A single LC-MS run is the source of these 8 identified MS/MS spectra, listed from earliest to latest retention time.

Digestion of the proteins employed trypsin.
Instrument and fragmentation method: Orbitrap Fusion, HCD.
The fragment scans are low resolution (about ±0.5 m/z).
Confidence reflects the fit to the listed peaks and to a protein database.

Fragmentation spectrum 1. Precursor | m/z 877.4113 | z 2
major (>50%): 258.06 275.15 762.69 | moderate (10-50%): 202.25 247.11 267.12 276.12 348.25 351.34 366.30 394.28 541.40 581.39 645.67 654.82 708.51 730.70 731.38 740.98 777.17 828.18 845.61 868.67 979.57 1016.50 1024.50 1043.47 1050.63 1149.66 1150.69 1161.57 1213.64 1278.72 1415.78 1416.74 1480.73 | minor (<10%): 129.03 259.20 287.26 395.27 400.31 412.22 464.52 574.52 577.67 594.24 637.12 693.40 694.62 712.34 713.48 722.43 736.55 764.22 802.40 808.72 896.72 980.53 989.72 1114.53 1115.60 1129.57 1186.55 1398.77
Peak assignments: [(351.34, "y3 +GM(+15.99)K"), (464.52, "y4 +L"), (1043.47, "y10"), (1114.53, "y11 +A"), (1213.64, "y12 +V"), (808.72, "y15++ +HHE"), (275.15, "b2 +HH"), (412.22, "b3 +H"), (541.40, "b4 +E"), (1024.50, "b10"), (1161.57, "b11 +H"), (581.39, "b11++"), (129.03, "y1-H2O"), (712.34, "y6-H2O"), (394.28, "b3-H2O"), (693.40, "b6-H2O"), (247.11, "a2"), (868.67, "precursor-H2O++"), (395.27, "b3-H2O isotope")]
Likeliest peptide: HHHEVAGAGQHELGM(+15.99)K (prob. 0.99)

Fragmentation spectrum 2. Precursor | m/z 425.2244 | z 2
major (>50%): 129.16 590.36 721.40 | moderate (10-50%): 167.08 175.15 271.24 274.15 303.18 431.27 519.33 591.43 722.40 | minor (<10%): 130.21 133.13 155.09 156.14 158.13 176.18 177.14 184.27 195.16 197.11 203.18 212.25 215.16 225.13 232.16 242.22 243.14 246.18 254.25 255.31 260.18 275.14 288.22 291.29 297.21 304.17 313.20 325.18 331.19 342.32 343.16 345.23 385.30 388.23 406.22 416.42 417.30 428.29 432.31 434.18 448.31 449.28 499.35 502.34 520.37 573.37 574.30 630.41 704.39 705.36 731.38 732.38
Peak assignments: [(175.15, "y1 +R"), (288.22, "y2 +L"), (448.31, "y3 +C(+57.02)"), (519.33, "y4 +A"), (590.36, "y5 +A"), (721.40, "y6 +M"), (260.18, "b2 +KM"), (158.13, "y1-NH3"), (271.24, "y2-NH3"), (431.27, "y3-NH3"), (502.34, "y4-NH3"), (573.37, "y5-NH3"), (704.39, "y6-NH3"), (243.14, "b2-NH3"), (313.20, "b3-H2O"), (385.30, "b4-NH3"), (232.16, "a2"), (303.18, "a3"), (432.31, "y3-NH3 isotope"), (449.28, "y3 isotope"), (520.37, "y4 isotope"), (574.30, "y5-NH3 isotope"), (591.43, "y5 isotope"), (705.36, "y6-NH3 isotope"), (722.40, "y6 isotope")]
Likeliest peptide: KMAAC(+57.02)LR (prob. 0.99)

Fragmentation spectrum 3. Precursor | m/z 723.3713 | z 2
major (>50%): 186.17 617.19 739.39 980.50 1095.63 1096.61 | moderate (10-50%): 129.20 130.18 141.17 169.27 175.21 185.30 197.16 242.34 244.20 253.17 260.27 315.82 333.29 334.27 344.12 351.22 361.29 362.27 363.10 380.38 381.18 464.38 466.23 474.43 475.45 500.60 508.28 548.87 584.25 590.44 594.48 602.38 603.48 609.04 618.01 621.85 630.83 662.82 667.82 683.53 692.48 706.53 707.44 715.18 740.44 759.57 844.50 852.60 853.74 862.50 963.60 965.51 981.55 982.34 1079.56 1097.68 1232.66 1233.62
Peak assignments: [(175.21, "y1 +R"), (361.29, "y2 +W"), (474.43, "y3 +I"), (602.38, "y4 +Q"), (739.39, "y5 +H"), (852.60, "y6 +L"), (980.50, "y7 +Q"), (1095.63, "y8 +D"), (1232.66, "y9 +H"), (617.19, "y9++"), (351.22, "b3 +NVH"), (466.23, "b4 +D"), (707.44, "b6 +QL"), (844.50, "b7 +H"), (963.60, "y7-NH3"), (197.16, "b2-NH3"), (333.29, "b3-H2O"), (186.17, "a2"), (362.27, "y2 isotope"), (475.45, "y3 isotope"), (853.74, "y6 isotope"), (981.55, "y7 isotope"), (1096.61, "y8 isotope")]
Likeliest peptide: NVHDQLHQIWR (prob. 0.99)

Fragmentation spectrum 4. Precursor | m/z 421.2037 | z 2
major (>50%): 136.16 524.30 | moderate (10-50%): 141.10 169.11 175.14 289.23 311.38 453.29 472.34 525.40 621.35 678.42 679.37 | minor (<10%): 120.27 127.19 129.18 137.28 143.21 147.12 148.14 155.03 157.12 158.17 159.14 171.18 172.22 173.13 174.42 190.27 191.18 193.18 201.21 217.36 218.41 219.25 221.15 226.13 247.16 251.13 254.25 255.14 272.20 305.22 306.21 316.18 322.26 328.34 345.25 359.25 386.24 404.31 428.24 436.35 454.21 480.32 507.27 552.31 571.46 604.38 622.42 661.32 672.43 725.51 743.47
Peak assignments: [(175.14, "y1 +R"), (306.21, "y2 +M"), (453.29, "y3 +F"), (524.30, "y4 +A"), (621.35, "y5 +P"), (311.38, "y5++"), (678.42, "y6 +G"), (221.15, "b2 +YG"), (157.12, "y1-H2O"), (158.17, "y1-NH3"), (289.23, "y2-NH3"), (507.27, "y4-NH3"), (604.38, "y5-NH3"), (661.32, "y6-NH3"), (193.18, "a2"), (120.27, "immonium F"), (454.21, "y3 isotope"), (525.40, "y4 isotope"), (622.42, "y5 isotope"), (679.37, "y6 isotope")]
Likeliest peptide: YGPAFMR (prob. 0.99)

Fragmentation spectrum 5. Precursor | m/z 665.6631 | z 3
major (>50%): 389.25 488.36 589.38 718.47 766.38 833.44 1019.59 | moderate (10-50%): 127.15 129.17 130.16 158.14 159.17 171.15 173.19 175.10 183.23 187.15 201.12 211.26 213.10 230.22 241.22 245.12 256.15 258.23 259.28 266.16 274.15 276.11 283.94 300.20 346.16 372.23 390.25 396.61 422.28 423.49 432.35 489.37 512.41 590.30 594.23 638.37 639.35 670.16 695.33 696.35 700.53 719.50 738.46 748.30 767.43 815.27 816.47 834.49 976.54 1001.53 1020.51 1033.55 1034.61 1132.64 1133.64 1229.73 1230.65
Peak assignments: [(175.10, "y1 +R"), (276.11, "y2 +T"), (389.25, "y3 +L"), (488.36, "y4 +V"), (589.38, "y5 +T"), (718.47, "y6 +E"), (833.44, "y7 +D"), (1019.59, "y9 +GE"), (1132.64, "y10 +L"), (1229.73, "y11 +P"), (274.15, "b3 +GDT"), (638.37, "b7"), (695.33, "b8 +G"), (766.38, "b9 +A"), (432.35, "b10++ +P"), (976.54, "b11 +L"), (1033.55, "b12 +G"), (158.14, "y1-NH3"), (372.23, "y3-NH3"), (1001.53, "y9-H2O"), (256.15, "b3-H2O"), (173.19, "b2 or b4++"), (748.30, "b9-H2O or y14++"), (390.25, "y3 isotope"), (489.37, "y4 isotope"), (590.30, "y5 isotope"), (767.43, "b9 isotope"), (834.49, "y7 isotope"), (1020.51, "y9 isotope"), (1034.61, "b12 isotope"), (1133.64, "y10 isotope"), (1230.65, "y11 isotope")]
Likeliest peptide: GDTAGVHGAPLGEDETVLTR (prob. 0.99)

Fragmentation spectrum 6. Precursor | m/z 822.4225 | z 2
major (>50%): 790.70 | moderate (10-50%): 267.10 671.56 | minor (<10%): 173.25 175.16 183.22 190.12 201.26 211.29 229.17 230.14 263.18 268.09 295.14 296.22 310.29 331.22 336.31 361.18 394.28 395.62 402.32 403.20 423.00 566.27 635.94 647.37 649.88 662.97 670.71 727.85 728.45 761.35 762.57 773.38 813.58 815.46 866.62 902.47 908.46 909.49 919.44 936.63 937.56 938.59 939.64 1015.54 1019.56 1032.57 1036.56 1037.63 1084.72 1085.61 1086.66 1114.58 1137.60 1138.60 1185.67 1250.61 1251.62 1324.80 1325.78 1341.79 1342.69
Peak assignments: [(175.16, "y1 +R"), (361.18, "y3 +GE"), (790.70, "y7"), (1032.57, "y9 +IE"), (1341.79, "y12 +PIV"), (671.56, "y12++"), (190.12, "b1 +(+42.01)-M(+15.99)"), (902.47, "y8-NH3"), (1015.54, "y9-NH3"), (1114.58, "y10-NH3"), (1324.80, "y12-NH3"), (813.58, "precursor-H2O++"), (1325.78, "y12-NH3 isotope"), (1342.69, "y12 isotope")]
Likeliest peptide: (+42.01)-M(+15.99)IPIVIEESGRGER (prob. 0.99)

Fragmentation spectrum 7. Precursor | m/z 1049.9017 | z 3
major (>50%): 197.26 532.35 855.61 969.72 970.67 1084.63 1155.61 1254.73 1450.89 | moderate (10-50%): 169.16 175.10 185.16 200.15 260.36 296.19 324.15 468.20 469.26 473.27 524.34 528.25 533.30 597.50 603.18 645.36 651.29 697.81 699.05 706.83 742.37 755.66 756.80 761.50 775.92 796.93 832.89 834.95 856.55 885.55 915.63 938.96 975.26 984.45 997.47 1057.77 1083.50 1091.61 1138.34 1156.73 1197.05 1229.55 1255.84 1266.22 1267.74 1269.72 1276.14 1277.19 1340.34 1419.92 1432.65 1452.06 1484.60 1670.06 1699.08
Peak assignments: [(175.10, "y1 +R"), (532.35, "y4 +PFI"), (645.36, "y5 +I"), (855.61, "y7 +PI"), (969.72, "y8 +N"), (1084.63, "y9 +D"), (1155.61, "y10 +A"), (1254.73, "y11 +V"), (1450.89, "y13 +PV"), (1091.61, "y19++"), (1197.05, "y21++ +PI"), (1276.14, "y23++ +GT"), (1269.72, "b12"), (997.47, "b19++"), (1138.34, "b22-H2O++"), (938.96, "b18-NH3++ or b18-H2O++"), (533.30, "y4 isotope"), (856.55, "y7 isotope"), (970.67, "y8 isotope"), (1156.73, "y10 isotope"), (1255.84, "y11 isotope"), (1452.06, "y13 isotope")]
Likeliest peptide: LTAPSQGTPIRFENGQPVVADNPIIPFIR (prob. 0.90)

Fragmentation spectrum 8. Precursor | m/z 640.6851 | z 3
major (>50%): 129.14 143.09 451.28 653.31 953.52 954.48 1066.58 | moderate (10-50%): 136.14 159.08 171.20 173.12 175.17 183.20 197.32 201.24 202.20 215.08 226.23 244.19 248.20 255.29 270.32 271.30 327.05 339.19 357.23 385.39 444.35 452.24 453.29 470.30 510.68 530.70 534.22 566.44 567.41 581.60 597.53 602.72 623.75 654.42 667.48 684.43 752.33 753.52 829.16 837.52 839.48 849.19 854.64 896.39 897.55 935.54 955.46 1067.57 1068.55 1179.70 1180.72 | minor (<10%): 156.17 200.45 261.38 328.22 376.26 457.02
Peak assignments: [(175.17, "y1 +R"), (451.28, "y3 +YI"), (226.23, "y3++"), (566.44, "y4 +D"), (653.31, "y5 +S"), (752.33, "y6 +V"), (839.48, "y7 +S"), (896.39, "y8 +G"), (953.52, "y9 +G"), (1066.58, "y10 +L"), (1179.70, "y11 +L"), (171.20, "b2 +GL"), (385.39, "b4 +VD"), (854.64, "b8"), (935.54, "y9-H2O"), (837.52, "b8-NH3"), (143.09, "a2"), (357.23, "a4"), (470.30, "a5"), (270.32, "b3 or y2-H2O"), (136.14, "immonium Y"), (452.24, "y3 isotope"), (897.55, "y8 isotope"), (954.48, "y9 isotope"), (1067.57, "y10 isotope"), (1180.72, "y11 isotope")]
Likeliest peptide: GLVDLDKLLGGSVSDYIR (prob. 0.99)